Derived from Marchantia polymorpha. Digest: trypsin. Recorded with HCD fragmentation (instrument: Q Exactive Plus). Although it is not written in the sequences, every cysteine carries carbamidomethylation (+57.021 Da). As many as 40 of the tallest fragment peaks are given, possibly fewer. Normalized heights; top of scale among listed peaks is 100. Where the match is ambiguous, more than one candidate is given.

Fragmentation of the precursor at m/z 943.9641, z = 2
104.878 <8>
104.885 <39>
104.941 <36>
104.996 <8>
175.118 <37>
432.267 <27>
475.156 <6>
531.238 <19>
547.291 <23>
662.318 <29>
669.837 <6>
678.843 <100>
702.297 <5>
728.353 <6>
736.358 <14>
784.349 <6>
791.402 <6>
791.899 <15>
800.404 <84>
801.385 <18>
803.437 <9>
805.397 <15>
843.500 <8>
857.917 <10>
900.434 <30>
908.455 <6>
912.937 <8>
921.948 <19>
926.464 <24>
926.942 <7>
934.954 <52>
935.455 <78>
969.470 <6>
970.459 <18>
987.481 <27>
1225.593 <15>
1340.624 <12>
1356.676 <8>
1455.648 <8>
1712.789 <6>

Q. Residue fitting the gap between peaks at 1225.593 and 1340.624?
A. The match is aspartate (D): gap 115.031, residue mass 115.027.

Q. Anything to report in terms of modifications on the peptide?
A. Modifications to report: none.

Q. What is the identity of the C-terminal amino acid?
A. Arginine, i.e. R.

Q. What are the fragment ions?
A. 678.843 is y12^2, 800.404 is y14^2, 935.455 is precursor-17^2, 934.954 is precursor-18^2, 175.118 is y1, 900.434 is b9, 662.318 is y5, 987.481 is y8, 432.267 is y3, 547.291 is y4, 531.238 is b5, 970.459 is y8-17, 1225.593 is b12, 791.899 is y14-17^2, 736.358 is y13^2, 1340.624 is b13, 857.917 is y15^2, 1455.648 is b14, 1356.676 is y12, 791.402 is y14-18^2, 669.837 is y12-18^2, 1712.789 is b16, 784.349 is b8-17, 969.470 is y8-18, 702.297 is b7

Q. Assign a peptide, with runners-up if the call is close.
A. {"TADKDGNVVPLDDDTRR": 0.99}

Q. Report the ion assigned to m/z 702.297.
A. Assignment for m/z 702.297: b7, i.e. the first 7 residues (TADKDGN), charge 1+.

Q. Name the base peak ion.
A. The peak at m/z 678.843 is y12^2: the last 12 residues (GNVVPLDDDTRR), charge 2+.

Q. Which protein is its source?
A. Calcium-transporting ATPase (Mp_6g04050, A0AAF6BNC2), residues 583 to 599; the same sequence is also encoded elsewhere (other genes: 1).

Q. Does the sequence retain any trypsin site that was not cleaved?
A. 2 skipped, after K4 and R16.